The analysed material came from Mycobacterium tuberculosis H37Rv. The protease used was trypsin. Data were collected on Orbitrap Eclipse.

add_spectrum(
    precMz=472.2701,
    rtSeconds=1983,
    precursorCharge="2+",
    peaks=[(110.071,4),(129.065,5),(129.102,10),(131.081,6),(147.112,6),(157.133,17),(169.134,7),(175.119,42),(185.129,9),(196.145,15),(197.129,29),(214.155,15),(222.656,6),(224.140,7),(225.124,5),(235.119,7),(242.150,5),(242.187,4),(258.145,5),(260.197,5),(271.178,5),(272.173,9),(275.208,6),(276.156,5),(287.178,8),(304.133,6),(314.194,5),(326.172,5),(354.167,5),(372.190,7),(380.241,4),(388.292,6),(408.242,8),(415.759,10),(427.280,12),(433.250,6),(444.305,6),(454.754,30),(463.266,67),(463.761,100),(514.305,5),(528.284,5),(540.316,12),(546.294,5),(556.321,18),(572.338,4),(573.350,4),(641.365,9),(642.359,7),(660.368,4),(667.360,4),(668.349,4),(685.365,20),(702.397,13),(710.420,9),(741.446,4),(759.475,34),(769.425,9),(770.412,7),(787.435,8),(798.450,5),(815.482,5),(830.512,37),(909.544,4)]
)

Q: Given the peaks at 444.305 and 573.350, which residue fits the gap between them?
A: Here the gap is 129.045, a match for glutamate (E) with its residue mass of 129.043.

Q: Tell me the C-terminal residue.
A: Arginine, symbol R.

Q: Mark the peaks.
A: y1 175.119, y3 444.305, y4 573.350, y4^2 287.178, y5 702.397, y6 815.482, y6^2 408.242, b2 242.150, b6 769.425, y2-NH3 314.194, y3-NH3 427.280, y4-NH3 556.321, y5-NH3 685.365, y6-NH3 798.450, b2-H2O 224.140, b2-NH3 225.124, b3-NH3 354.167, a2 214.155, precursor-H2O^2 463.266, precursor-NH3^2 463.761

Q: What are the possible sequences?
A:
1. QLEELRR: almost certain, 99%

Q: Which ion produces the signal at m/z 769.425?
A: Identity of m/z 769.425: b6 - the first 6 residues (QLEELR), charge 1+.

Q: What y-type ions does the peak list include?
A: y1, y3, y4, y5 and y6.

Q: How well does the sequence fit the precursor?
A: By calculation the m/z is 472.2696, which means an error of +1.0 ppm.

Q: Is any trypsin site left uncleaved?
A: 1, C-terminal to R6.